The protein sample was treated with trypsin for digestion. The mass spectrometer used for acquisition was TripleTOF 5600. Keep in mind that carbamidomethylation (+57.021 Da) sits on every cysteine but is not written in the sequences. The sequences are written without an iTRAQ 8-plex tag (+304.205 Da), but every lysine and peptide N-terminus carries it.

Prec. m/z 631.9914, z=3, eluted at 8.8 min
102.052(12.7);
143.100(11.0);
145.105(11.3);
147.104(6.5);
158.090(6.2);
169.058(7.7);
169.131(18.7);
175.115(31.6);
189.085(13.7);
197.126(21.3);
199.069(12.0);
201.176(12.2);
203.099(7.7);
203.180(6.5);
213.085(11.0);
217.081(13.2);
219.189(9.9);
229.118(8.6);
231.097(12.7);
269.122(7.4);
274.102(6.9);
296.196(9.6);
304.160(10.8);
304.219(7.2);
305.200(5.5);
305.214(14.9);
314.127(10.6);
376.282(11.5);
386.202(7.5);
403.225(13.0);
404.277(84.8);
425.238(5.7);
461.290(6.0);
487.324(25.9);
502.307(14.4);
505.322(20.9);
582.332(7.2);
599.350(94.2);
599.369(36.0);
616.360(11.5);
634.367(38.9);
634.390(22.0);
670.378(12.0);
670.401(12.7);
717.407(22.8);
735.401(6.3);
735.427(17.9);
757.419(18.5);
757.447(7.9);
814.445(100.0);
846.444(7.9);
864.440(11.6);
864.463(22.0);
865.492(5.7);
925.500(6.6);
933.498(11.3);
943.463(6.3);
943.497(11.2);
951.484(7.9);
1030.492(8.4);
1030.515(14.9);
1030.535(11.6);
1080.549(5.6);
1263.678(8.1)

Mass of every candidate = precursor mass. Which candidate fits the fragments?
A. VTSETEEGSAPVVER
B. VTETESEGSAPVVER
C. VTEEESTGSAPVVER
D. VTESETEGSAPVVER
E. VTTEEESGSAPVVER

B
Matches among the b and y ions: 12 for A, 16 for B, 11 for C, 13 for D and 13 for E.

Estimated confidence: confident
Annotation: 304.160 = y2+ +ER, 403.225 = y3+ +V, 502.307 = y4+ +V, 599.350 = y5+ +P, 670.378 = y6+ +A, 757.419 = y7+ +S, 814.445 = y8+ +G, 943.497 = y9+ +E, 1030.515 = y10+ +S, 404.277 = b1+ +V, 505.322 = b2+ +T, 634.367 = b3+ +E, 735.427 = b4+ +T, 864.463 = b5+ +E, 951.484 = b6+ +S, 1080.549 = b7+ +E, 158.090 = y1-NH3+, 386.202 = y3-NH3+, 582.332 = y5-NH3+, 487.324 = b2-H2O+, 616.360 = b3-H2O+, 717.407 = b4-H2O+, 846.444 = b5-H2O+, 933.498 = b6-H2O+, 376.282 = a1+, 169.131 = int. PV-CO, 189.085 = int. ES-CO, 197.126 = int. PV, 199.069 = int. ES-H2O, 213.085 = int. TE-H2O, 217.081 = int. ES, 229.118 = int. VE, 231.097 = int. TE, 274.102 = int. SEG, 296.196 = int. PVV, 425.238 = int. PVVE, 305.214 = cleaved tag